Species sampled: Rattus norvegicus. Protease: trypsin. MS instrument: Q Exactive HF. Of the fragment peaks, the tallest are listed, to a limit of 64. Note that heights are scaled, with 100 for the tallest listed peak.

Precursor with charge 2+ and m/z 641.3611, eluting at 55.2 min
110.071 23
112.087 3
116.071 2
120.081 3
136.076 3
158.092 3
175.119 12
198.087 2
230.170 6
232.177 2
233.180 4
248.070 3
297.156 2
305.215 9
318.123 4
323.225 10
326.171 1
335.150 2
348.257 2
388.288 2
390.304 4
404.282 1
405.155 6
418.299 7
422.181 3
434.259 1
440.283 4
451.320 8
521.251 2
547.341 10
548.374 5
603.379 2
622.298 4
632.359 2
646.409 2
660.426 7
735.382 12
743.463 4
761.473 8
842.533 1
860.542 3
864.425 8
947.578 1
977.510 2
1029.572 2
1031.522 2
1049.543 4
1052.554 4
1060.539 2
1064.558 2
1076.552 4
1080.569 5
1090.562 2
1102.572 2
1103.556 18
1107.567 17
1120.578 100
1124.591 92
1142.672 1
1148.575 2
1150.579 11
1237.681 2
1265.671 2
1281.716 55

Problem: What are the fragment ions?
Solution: 112.087 -> immonium R-NH3, 158.092 -> y1-NH3, 175.119 -> y1, 305.215 -> intact tag, 318.123 -> y2-NH3, 335.150 -> y2, 390.304 -> a1, 405.155 -> y3-NH3, 418.299 -> b1, 422.181 -> y3, 521.251 -> y4, 547.341 -> b2, 622.298 -> y5, 632.359 -> precursor-H2O(2+), 660.426 -> b3, 735.382 -> y6, 743.463 -> b4-H2O, 761.473 -> b4, 842.533 -> b5-H2O, 860.542 -> b5, 864.425 -> y7, 947.578 -> b6, 1281.716 -> precursor

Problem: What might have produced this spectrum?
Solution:
  (tmtpro)-IEITVSC(cam)R, probability 99%

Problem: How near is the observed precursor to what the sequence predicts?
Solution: With a calculated m/z of 641.3614, the error comes to -0.5 ppm.

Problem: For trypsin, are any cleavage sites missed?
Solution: Missed sites: 0.